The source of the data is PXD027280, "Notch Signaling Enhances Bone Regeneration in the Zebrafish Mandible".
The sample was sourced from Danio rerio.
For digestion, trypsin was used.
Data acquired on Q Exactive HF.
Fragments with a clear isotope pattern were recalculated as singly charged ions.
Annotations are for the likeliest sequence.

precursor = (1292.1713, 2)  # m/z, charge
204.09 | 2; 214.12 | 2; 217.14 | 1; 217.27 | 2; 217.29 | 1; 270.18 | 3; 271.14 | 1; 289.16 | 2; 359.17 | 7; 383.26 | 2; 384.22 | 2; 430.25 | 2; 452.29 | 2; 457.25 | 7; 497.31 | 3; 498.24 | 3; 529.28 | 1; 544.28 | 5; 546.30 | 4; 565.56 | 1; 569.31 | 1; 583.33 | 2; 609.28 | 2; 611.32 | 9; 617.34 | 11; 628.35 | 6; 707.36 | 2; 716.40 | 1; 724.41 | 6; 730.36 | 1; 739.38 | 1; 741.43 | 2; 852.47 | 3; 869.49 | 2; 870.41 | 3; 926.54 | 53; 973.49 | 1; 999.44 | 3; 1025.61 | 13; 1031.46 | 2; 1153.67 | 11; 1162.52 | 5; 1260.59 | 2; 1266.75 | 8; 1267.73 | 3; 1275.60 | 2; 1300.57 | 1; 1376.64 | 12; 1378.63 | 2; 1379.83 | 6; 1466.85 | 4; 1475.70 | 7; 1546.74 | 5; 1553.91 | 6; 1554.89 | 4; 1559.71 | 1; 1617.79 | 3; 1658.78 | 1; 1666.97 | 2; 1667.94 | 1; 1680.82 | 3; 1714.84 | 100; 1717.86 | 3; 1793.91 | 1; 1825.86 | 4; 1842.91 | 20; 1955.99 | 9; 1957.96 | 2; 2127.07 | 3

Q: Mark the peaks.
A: 214.12 [int. NV]; 217.14 [a2]; 270.18 [int. VGL]; 271.14 [int. NVG]; 359.17 [b3]; 383.26 [int. VGLL]; 384.22 [int. LNVG]; 452.29 [int. LLQP]; 457.25 [y4]; 498.24 [b5-NH3]; 544.28 [y5]; 611.32 [b6-NH3]; 628.35 [b6]; 707.36 [y6]; 724.41 [b7-NH3]; 741.43 [b7]; 852.47 [b8-NH3]; 869.49 [b8]; 870.41 [y7]; 999.44 [y8]; 1162.52 [y9]; 1275.60 [y10]; 1376.64 [y11]; 1475.70 [y12]; 1546.74 [y13]; 1617.79 [y14]; 1714.84 [y15]; 1825.86 [y16-NH3]; 1842.91 [y16]; 1955.99 [y17]; 2127.07 [b19]

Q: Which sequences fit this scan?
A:
  MLNVGLLQPAAVTIYEYYSPNAR: almost certain, 99%

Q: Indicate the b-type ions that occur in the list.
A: b3, b6, b7, b8 and b19.

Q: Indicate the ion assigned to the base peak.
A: At m/z 1714.84: y15, corresponding to the last 15 residues (PAAVTIYEYYSPNAR), charge 1+.

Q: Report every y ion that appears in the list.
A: y4, y5, y6, y7, y8, y9, y10, y11, y12, y13, y14, y15, y16 and y17.